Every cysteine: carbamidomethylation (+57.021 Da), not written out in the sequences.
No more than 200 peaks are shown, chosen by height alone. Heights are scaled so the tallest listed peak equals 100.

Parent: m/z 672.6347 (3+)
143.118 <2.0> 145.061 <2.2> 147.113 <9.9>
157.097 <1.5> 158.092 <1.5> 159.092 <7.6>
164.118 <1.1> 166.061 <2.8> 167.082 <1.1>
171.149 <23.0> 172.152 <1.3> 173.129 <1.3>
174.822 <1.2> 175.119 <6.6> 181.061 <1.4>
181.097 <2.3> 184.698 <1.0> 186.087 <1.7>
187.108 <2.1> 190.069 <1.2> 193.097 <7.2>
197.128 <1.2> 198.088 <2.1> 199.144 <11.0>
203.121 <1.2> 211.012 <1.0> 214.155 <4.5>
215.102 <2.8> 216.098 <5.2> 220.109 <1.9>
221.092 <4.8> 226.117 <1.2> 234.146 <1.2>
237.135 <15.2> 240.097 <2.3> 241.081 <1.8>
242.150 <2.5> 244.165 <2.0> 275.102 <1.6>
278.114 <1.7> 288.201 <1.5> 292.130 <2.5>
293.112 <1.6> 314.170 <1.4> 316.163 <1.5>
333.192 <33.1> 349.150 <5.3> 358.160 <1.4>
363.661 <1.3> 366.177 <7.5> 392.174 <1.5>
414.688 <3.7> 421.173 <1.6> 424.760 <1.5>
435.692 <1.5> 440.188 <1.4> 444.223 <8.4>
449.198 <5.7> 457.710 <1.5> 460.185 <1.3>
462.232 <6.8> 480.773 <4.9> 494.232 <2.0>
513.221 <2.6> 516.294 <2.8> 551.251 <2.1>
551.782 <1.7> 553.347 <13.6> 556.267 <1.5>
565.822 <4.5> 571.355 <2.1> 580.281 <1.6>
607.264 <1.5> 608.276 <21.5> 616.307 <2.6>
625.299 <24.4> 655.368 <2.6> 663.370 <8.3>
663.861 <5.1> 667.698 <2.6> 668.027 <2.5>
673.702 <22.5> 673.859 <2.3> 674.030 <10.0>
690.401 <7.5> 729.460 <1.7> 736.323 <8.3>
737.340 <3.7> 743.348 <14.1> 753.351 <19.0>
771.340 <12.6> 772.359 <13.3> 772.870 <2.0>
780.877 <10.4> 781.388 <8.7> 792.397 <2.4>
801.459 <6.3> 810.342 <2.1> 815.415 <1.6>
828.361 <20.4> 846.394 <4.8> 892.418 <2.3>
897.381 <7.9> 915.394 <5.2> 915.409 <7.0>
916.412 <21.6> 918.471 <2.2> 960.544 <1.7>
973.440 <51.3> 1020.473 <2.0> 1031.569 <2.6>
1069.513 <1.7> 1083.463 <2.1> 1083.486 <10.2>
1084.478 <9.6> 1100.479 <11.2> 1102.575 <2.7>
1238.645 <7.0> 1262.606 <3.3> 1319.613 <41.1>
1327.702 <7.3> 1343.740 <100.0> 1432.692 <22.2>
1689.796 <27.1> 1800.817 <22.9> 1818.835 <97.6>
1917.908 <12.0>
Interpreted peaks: 147.11 (y1 +K) | 333.19 (y2 +W) | 462.23 (y3 +E) | 625.30 (y4 +Y) | 753.35 (y5 +Q) | 916.41 (y6 +Y) | 973.44 (y7 +G) | 237.14 (b2 +VH) | 366.18 (b3 +E) | 494.23 (b4 +Q) | 551.25 (b5 +G) | 608.28 (b6 +G) | 771.34 (b7 +Y) | 828.36 (b8 +G) | 414.69 (b8^2+) | 915.39 (b9 +S) | 1100.48 (b11 +QG) | 316.16 (y2-NH3) | 444.22 (y3-H2O) | 736.32 (y5-NH3) | 1083.49 (y8-H2O) | 810.34 (b8-H2O) | 897.38 (b9-H2O) | 449.20 (b9-H2O^2+) | 513.22 (b10-H2O^2+) | 1083.46 (b11-NH3) | 580.28 (a6) | 743.35 (a7) | 278.11 (int(GGY)) | 349.15 (int(QGY)) | 421.17 (int(QYE)) | 159.09 (immonium W)
Best hit: VHEQGGYGSQGYQYEWK, probability 99%
Chemical formula: C91H122N24O29
Calculated monoisotopic mass: 2014.8810 Da
Precursor error: +0.7 ppm
Matched intensity: 35%
Cleavages seen: 15 of 16
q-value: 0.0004
Organism: Nematostella vectensis
Residues the ladder does not order: V1-H2

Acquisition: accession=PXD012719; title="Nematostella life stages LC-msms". Species sampled: Nematostella vectensis. Digest: trypsin. Instrument for these spectra: Q Exactive. Fragment peaks have been charge-reduced to 1+ wherever their charge could be determined.